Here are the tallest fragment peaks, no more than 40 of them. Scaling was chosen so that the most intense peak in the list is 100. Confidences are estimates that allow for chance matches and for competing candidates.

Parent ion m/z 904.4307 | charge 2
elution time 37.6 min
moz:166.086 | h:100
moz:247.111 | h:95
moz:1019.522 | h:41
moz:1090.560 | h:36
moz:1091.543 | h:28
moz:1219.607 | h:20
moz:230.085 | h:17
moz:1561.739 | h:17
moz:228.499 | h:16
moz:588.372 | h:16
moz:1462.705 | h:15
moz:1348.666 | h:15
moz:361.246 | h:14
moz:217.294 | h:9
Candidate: VM[Oxidation]VDGAEAGC[Carbamidomethyl]DVGGITLK, probability 0.90
Mass error: -1.3 ppm; Share of listed intensity explained: 58%; Backbone bonds with an ion: 7 of 17; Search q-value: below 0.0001; Protein's organism: Caulobacter vibrioides; Observed mass: 1806.847 Da; Order not shown by the fragments: V1-M2, D4-A6, G9-V12, G13-I15, T16-K18
Peak labels: 247.11 b2, 1019.52 y10, 1090.56 y11, 1219.61 y12, 1561.74 y16, 588.37 y6, 1462.71 y15, 361.25 y3

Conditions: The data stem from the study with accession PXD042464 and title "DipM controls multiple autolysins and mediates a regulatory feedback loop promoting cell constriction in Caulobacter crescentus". Sample species: Caulobacter vibrioides. Recorded for this sample: strain: NA1000 derivative; material: cells; extract: anti-FLAG co-immunoprecipitation after formaldehyde crosslinking. The proteins were cleaved with trypsin. Setup: Q Exactive Plus, HCD.